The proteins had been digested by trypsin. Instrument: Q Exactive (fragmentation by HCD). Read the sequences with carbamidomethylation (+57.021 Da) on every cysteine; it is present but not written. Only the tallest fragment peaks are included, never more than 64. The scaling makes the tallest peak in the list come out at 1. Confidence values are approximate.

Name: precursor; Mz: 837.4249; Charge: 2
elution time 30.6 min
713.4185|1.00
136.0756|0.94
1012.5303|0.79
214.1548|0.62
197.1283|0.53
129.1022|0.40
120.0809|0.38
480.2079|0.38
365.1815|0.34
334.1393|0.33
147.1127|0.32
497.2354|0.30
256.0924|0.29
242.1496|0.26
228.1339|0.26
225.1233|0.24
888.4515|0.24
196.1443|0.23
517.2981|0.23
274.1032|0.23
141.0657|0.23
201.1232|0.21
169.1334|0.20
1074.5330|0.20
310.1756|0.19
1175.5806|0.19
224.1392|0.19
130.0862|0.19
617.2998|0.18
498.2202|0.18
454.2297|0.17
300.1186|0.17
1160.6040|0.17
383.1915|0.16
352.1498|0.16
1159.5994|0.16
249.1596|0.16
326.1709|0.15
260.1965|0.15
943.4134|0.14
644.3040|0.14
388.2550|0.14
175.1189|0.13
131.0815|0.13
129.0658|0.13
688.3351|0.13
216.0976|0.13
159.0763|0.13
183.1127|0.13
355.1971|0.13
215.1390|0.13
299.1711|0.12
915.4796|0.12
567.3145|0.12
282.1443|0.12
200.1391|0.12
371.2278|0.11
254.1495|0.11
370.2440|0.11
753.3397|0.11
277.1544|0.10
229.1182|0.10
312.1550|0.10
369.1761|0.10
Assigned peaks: {"y1": 147.1127, "y2": 260.1965, "y3": 388.2550, "y4": 517.2981, "y6": 713.4185, "y8": 915.4796, "y9": 1012.5303, "y10": 1159.5994, "y12^2+": 688.3351, "b2": 242.1496, "b3": 299.1711, "y1-H2O": 129.1022, "y1-NH3": 130.0862, "y3-H2O": 370.2440, "y3-NH3": 371.2278, "b2-H2O": 224.1392, "b2-NH3": 225.1233, "b3-NH3": 282.1443, "b4-NH3": 383.1915, "b5-H2O": 497.2354, "b5-NH3": 498.2202, "b6-H2O": 644.3040, "b9-H2O": 943.4134, "a2": 214.1548, "internal GT-CO": 131.0815, "internal GT-H2O": 141.0657, "internal GT": 159.0763, "internal PV-CO": 169.1334, "internal PV": 197.1283, "internal VE-CO": 201.1232, "internal VE": 229.1182, "internal GTD-H2O": 256.0924, "internal GTD": 274.1032, "internal PSD": 300.1186, "internal DPV": 312.1550, "internal PVE": 326.1709, "internal PVEQ": 454.2297, "internal PVEQL": 567.3145, "imm. F": 120.0809, "y10 iso1": 1160.6040}
Candidate: QLGTDFPSDPVEQLK
P(correct): 99%
Also possible: -
PTMs: none | Molecular formula: C74H116N18O26 | Calculated mass: 1672.8308 Da | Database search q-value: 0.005 | Neutral mass: 1672.835 Da | Cleavage: one end was not made by the enzyme | Order not shown by the fragments: Q1-L2, T4-D5, S8-D9, P10-V11